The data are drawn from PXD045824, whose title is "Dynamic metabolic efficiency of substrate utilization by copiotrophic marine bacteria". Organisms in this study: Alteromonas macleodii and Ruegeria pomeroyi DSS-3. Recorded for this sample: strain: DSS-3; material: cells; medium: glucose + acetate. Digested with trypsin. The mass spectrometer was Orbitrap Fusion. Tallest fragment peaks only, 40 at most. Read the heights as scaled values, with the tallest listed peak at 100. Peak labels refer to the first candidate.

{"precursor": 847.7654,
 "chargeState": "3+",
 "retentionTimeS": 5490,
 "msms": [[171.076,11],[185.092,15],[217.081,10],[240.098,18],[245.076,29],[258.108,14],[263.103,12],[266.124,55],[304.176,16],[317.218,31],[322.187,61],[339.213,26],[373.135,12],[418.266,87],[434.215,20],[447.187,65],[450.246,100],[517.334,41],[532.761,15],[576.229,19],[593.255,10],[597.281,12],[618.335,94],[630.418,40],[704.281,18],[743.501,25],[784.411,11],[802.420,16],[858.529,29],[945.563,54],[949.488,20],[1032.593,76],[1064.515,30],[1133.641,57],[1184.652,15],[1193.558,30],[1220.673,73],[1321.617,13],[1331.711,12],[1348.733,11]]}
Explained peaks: 317.218 [y3] | 418.266 [y4] | 517.334 [y5] | 630.418 [y6] | 743.501 [y7] | 858.529 [y8] | 945.563 [y9] | 1032.593 [y10] | 1133.641 [y11] | 1220.673 [y12] | 1348.733 [y13] | 322.187 [b3] | 450.246 [b4] | 618.335 [b6] | 802.420 [b8] | 949.488 [b9] | 1064.515 [b10] | 532.761 [b10++] | 1193.558 [b11] | 597.281 [b11++] | 1321.617 [b12] | 1331.711 [y13-NH3] | 304.176 [b3-H2O] | 784.411 [b8-H2O] | 185.092 [internal PS] | 217.081 [internal DE-CO] | 240.098 [internal EQ-H2O] | 245.076 [internal DE] | 258.108 [internal EQ] | 263.103 [internal FD] | 266.124 [internal HQ] | 373.135 [internal DEQ] | 434.215 [internal HQPA] | 447.187 [internal PSFD] | 576.229 [internal PSFDE]
Proposed peptide: AIHQPAPSFDEQSTSSDILVTGIK - 0.99
Mods: none; Chemical formula: C111H177N29O39; Calculated monoisotopic mass: 2540.2758 Da; Explained intensity: 94%; Bond coverage: 17 of 23; Protein: ATP synthase subunit beta (atpD, Q5LNP1); Location: 110-133; Taxon: Ruegeria pomeroyi; Precursor neutral mass: 2540.274 Da